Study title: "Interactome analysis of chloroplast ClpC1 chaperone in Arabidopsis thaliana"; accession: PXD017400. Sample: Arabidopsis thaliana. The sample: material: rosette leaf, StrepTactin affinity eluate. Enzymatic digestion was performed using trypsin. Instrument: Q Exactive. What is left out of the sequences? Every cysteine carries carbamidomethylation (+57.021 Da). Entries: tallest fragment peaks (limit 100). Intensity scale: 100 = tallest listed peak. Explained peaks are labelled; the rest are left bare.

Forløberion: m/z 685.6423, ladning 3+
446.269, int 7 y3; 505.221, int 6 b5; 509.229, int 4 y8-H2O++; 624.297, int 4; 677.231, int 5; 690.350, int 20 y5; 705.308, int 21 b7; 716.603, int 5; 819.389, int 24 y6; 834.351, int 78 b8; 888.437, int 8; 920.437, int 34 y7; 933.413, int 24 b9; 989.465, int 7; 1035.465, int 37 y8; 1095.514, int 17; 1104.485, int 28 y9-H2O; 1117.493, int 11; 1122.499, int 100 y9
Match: SKSSDAEEVSDTEDEWLK
Assignment confidence: almost certain, 99%
Other possibilities: none found
Elemental formula: C85H131N21O38
Precursor error: +4.2 ppm
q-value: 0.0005
Cleavage: one end was not made by the enzyme